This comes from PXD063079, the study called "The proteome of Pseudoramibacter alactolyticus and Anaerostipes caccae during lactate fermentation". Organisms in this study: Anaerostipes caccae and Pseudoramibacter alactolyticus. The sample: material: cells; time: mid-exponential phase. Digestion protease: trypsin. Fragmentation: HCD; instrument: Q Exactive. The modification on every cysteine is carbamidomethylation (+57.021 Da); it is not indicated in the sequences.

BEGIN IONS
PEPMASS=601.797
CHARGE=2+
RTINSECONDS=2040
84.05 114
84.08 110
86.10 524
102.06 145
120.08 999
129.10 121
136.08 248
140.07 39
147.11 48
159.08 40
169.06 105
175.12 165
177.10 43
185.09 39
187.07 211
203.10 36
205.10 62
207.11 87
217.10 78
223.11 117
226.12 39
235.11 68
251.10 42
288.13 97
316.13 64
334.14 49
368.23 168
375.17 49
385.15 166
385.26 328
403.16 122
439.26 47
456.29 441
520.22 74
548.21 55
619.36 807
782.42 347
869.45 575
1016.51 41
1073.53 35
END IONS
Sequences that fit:
- EGFSYYAPIR | confident
Modified residues: none | Chemical formula: C57H79N13O16 | Calculated monoisotopic mass: 1201.5768 Da | Share of listed intensity explained: 87% | Bond coverage: 7 of 9 | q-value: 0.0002 | Measured neutral mass: 1201.579 Da | Stretches of unproven order: E1-G2, P8-I9
Peak assignments:
175.12 → y(1) +R
385.26 → y(3) +PI
456.29 → y(4) +A
619.36 → y(5) +Y
782.42 → y(6) +Y
869.45 → y(7) +S
1016.51 → y(8) +F
187.07 → b(2) +EG
334.14 → b(3) +F
368.23 → y(3)-NH3
439.26 → y(4)-NH3
169.06 → b(2)-H2O
316.13 → b(3)-H2O
403.16 → b(4)-H2O
102.06 → a(1)
159.08 → a(2)
177.10 → internal GF-CO
205.10 → internal GF
207.11 → internal FS-CO
217.10 → internal FS-H2O
223.11 → internal SY-CO
235.11 → internal FS
251.10 → internal SY
84.05 → imm E-H2O
86.10 → imm L/I
120.08 → imm F
136.08 → imm Y